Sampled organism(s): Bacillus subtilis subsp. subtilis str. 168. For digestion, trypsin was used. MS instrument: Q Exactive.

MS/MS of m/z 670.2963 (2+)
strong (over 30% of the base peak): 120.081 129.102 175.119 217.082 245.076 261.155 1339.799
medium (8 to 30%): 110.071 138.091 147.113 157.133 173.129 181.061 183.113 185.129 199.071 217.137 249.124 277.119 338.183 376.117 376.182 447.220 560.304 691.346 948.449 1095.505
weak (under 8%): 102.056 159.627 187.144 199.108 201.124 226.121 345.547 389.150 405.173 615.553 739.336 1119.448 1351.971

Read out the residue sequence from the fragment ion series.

The 2+ precursor ion, m/z 670.2963, has neutral mass 1338.578 Da.

y series, reading in from the C-terminus, initial value water plus a proton (19.018):
y1 147.113: +128.095 = K
y2 261.155: +114.042 = N
y3 376.182: +115.027 = D
y4 447.220: +71.038 = A
y5 560.304: +113.084 = L/I
y6 691.346: +131.042 = M
y8 948.449: +257.103 = maybe A + W, or E + Q; order not shown
y9 1095.505: +147.056 = F
Going from the last y ion to the whole peptide (MH+): 244.08 = maybe D + E, or M(+15.99) + P; order not shown

The steps fix (244.08 Da)F(257.103 Da)MLADNK, where a mass stands for residues that they leave open. L is written for L/I.

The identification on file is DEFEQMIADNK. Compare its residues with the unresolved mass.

244.08 Da is DE, whose residues add up to 244.070.
257.103 Da is EQ, whose residues add up to 257.101.
Calculated mass 1338.576 Da; observed 1338.578 Da.

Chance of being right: 99%
Labelled peaks: 102.056 (imm E) | 120.081 (imm F) | 129.102 (y_1-18) | 147.113 (y_1) | 157.133 (internal-IA-28) | 185.129 (internal-IA) | 217.082 (a_2) | 245.076 (b_2) | 249.124 (internal-EF-28) | 261.155 (y_2) | 277.119 (internal-EF) | 376.182 (y_3) | 389.150 (internal-EQM) | 447.220 (y_4) | 560.304 (y_5) | 691.346 (y_6) | 948.449 (y_8) | 1095.505 (y_9)